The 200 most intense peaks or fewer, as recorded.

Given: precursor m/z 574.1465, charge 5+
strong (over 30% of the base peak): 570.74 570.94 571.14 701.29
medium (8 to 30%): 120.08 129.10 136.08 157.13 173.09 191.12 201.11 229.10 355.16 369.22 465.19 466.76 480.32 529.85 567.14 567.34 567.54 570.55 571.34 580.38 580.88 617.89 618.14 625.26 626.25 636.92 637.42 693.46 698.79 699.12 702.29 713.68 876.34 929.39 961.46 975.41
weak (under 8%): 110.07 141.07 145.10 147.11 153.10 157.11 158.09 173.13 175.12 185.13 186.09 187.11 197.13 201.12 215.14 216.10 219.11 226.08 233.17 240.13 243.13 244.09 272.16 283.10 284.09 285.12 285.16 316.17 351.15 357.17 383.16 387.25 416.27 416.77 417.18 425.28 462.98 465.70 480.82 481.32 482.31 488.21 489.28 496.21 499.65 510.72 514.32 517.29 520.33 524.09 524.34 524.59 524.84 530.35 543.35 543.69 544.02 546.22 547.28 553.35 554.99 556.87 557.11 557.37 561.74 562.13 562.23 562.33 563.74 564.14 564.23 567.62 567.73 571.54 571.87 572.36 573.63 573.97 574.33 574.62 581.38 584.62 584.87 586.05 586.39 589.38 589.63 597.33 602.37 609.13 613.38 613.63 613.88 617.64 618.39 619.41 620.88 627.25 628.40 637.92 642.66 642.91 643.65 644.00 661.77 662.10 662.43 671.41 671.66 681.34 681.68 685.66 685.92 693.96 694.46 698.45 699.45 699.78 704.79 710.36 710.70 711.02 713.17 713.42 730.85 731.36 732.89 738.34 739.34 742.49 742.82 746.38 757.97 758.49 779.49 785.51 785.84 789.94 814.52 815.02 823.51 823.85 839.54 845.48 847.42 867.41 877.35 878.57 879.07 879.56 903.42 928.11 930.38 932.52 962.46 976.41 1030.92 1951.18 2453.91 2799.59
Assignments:
- 570.94: precursor-NH3 5+ M+1
- 571.14: precursor-NH3 5+ M+2
- 570.74: precursor-NH3 5+
- 580.38: y9 2+
- 570.55: precursor-H2O 5+
- 580.88: y9 2+ M+1
- 571.34: precursor-NH3 5+ M+3
- 636.92: y10 2+
- 637.42: y10 2+ M+1
- 120.08: imm. F
- 625.26: b6-H2O
- 529.85: y8 2+
- 693.46: y11 2+
- 480.32: y7 2+
- 815.02: y13 2+ M+1
- 693.96: y11 2+ M+1
- 662.10: y16 3+ M+1
- 480.82: y7 2+ M+1
- 814.52: y13 2+
- 757.97: y12 2+
- 586.39: y14 3+ M+1
- 878.57: y14 2+
- 879.07: y14 2+ M+1
- 581.38: y9 2+ M+2
- 586.05: y14 3+
- 416.27: y6 2+
- 175.12: y1
- 661.77: y16 3+
- 530.35: y8 2+ M+1
- 496.21: b5-H2O
- 158.09: a2
- 662.43: y16 3+ M+2
- 387.25: y9 3+
- 416.77: y6 2+ M+1
- 732.89: b13-NH3 2+
- 637.92: y10 2+ M+2
- 694.46: y11 2+ M+2
- 738.34: b7-H2O
- 628.40: y10-NH3 2+
- 928.11: y15 2+
- 543.69: y13 3+ M+1
- 383.16: b4-NH3
- 543.35: y13 3+
- 547.28: b10-H2O 2+
- 544.02: y13 3+ M+2
- 186.09: b2
- 879.56: y14 2+ M+2
- 845.48: b15-H2O 2+
- 284.09: b3-NH3
- 481.32: y7 2+ M+2
- 157.11: y1-H2O
- 283.10: b3-H2O
Proposed sequence: QGDVNEIQKVKLEILTVKFKKRPR, strong
Formula: C129H224N38O35
Calculated monoisotopic mass: 2865.6916 Da
Mass error: +1.6 ppm
Bond coverage: 13 of 23
Protein: Beta-1,3-galactosyl-O-glycosyl-glycoprotein beta-1,6-N-acetylglucosaminyltransferase (GCNT1, Q02742)
Position in protein: 64-87
Species: Homo sapiens
Observed mass: 2865.696 Da
Order taken from the database: Q1-G2, D3-Q8, F19-P23

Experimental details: Sample from Homo sapiens. Fragmentation used: HCD.